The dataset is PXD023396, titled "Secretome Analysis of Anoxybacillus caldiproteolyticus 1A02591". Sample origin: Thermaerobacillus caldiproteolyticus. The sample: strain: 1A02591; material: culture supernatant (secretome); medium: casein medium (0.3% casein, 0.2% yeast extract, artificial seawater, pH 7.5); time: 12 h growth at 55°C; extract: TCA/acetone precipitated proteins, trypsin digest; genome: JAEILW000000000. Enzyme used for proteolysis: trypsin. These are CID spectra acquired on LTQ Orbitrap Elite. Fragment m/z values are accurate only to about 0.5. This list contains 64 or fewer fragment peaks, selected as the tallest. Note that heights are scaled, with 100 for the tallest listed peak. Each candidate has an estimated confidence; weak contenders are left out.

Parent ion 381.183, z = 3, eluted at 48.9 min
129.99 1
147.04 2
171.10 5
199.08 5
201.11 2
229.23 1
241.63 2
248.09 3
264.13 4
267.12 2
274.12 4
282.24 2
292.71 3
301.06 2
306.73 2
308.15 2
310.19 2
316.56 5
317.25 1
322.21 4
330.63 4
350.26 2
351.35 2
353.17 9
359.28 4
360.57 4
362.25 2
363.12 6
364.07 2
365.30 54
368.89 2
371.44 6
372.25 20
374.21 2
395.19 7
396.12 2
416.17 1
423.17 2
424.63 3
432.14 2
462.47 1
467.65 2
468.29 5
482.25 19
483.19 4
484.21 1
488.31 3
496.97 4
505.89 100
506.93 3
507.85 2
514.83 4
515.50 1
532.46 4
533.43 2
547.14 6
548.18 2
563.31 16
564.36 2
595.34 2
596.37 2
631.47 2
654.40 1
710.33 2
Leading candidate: MYHDISFTK, 99%
Chemical formula: C52H76N12O15S | Monoisotopic mass: 1140.5274 Da | Explained intensity: 56% | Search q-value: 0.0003 | Measured neutral mass: 1140.527 Da | Residues the ladder does not order: Y2-D4
Annotated peaks: {"147.04": "y1", "248.09": "y2", "395.19": "y3", "482.25": "y4", "241.63": "y4 2+", "595.34": "y5", "505.89": "y8 2+", "547.14": "b4", "274.12": "b4 2+", "330.63": "b5 2+", "365.30": "b6-H2O 2+", "267.12": "a2", "396.12": "y3 M+1", "483.19": "y4 M+1", "548.18": "b4 M+1"}